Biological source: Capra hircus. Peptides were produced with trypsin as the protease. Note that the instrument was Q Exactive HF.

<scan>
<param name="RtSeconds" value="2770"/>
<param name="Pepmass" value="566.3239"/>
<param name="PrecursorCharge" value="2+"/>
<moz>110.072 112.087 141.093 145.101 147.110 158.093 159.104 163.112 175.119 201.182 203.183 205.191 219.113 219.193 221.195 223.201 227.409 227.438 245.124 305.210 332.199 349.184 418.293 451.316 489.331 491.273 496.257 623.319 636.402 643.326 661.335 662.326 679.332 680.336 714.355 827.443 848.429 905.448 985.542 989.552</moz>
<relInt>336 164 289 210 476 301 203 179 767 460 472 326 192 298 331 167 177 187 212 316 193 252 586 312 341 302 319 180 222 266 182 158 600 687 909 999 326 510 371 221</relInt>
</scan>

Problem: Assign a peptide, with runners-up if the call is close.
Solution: [+304.2054]-IAFFSSR
Chance of being right: 98%

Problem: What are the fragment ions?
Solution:
m/z 714.355: y6+
m/z 175.119: y1+
m/z 418.293: b1+
m/z 489.331: b2+
m/z 496.257: y4+
m/z 305.210: whole tag
m/z 158.093: y1-NH3+
m/z 643.326: y5+
m/z 349.184: y3+
m/z 636.402: b3+
m/z 245.124: y2-NH3+
m/z 112.087: imm(R-NH3)

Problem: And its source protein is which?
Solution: Euchromatic histone lysine methyltransferase 2 (A0A8C2S6M3), residues 1196 to 1202 (not unique: other genes encoding it, 2).